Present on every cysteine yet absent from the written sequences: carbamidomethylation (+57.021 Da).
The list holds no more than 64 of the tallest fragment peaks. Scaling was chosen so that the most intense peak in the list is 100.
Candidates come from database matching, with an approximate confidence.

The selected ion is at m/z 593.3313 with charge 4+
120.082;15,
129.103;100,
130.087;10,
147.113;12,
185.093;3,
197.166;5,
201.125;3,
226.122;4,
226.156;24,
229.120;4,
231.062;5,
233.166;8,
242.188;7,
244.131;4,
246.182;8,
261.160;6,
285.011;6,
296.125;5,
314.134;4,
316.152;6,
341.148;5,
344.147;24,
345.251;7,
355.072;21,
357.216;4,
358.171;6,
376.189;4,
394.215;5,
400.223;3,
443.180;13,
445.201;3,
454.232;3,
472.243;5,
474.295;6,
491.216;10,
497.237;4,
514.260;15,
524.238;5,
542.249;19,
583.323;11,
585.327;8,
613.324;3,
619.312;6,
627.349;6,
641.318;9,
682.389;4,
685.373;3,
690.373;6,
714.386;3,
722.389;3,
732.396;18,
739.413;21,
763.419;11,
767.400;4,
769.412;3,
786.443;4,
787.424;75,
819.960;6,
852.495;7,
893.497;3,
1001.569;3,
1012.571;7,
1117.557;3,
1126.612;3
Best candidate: LKDDLFLGVKDNPKPSQ[Deamidated]EVVK (secure)
Monoisotopic mass: 2369.2842 Da
Intensity explained: 68%
Protein match: Histone-lysine N-methyltransferase SMYD1 (SMYD1, Q8NB12)
Residues: 283-303
Species: Homo sapiens
Residues whose order the peaks leave open: L1-K2, G8-V9, K10-D11, P13-K14, S16-Q17
Labelled peaks: imm F 120.082 | y1-H2O 129.103 | y1-NH3 130.087 | y1 147.113 | b2 242.188 | y2 246.182 | int PSQ[Deamidated]-H2O 296.125 | int PSQ[Deamidated] 314.134 | int DDL 344.147 | y3 345.251 | b3 357.216 | int KDN 358.171 | int DLF 376.189 | y7²⁺ 394.215 | int GVKD 400.223 | int PSQ[Deamidated]E 443.180 | b4-H2O 454.232 | b4 472.243 | y4 474.295 | int DDLF 491.216 | int PSQ[Deamidated]EV 542.249 | b5 585.327 | int PSQ[Deamidated]EVV 641.318 | y12²⁺ 685.373 | y6 690.373 | b6-H2O 714.386 | b6 732.396 | y14²⁺ 763.419 | y7-H2O 769.412 | y7 787.424 | y15²⁺ 819.960 | y16²⁺ 893.497 | b9 1001.569 | y9 1012.571 | y10 1126.612

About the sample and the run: Species of origin: Homo sapiens. Cleaved with trypsin. For these spectra the fragmentation method was HCD.